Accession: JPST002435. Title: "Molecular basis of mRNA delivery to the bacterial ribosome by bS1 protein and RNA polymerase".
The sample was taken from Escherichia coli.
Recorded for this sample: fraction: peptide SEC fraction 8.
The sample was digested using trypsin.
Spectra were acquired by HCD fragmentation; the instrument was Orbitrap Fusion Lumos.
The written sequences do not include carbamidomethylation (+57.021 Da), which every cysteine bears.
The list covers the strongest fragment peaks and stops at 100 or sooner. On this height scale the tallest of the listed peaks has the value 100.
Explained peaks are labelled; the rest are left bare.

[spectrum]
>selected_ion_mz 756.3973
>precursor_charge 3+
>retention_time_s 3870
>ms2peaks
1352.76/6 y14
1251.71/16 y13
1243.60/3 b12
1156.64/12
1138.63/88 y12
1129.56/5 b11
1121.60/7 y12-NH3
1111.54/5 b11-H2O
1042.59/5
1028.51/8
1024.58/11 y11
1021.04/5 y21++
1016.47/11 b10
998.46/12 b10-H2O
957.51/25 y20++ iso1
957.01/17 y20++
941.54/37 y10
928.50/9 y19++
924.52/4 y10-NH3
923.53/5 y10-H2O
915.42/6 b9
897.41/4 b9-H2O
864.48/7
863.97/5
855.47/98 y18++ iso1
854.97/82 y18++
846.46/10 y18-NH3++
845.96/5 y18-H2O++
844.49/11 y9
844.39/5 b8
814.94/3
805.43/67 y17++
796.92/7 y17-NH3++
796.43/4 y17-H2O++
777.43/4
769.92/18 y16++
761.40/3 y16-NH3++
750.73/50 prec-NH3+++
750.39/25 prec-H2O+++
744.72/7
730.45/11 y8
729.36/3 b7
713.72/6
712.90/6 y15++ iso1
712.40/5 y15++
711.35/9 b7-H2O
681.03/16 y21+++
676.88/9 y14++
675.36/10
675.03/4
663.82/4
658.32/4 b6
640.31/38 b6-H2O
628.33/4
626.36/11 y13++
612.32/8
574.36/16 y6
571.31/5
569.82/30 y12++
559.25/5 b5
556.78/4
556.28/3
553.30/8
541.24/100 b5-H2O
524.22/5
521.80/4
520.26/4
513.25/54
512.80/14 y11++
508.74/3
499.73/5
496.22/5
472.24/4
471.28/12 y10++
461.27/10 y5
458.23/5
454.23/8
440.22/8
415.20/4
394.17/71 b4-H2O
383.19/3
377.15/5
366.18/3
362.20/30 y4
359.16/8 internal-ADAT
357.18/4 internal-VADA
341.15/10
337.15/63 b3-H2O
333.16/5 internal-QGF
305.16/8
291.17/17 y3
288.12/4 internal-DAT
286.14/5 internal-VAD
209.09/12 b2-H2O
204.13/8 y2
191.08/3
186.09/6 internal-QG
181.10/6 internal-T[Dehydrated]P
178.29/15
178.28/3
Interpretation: EPQGFVADATINT[Dehydrated]PNGVLVASGK (highly likely, 85%)
Monoisotopic mass: 2266.1594 Da
Intensity explained: 82%
Cleavages seen: 19 of 22
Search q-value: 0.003
Protein's organism: Escherichia coli
Neutral mass: 2266.170 Da
Stretches of unproven order: E1-P2, G16-V17, G22-K23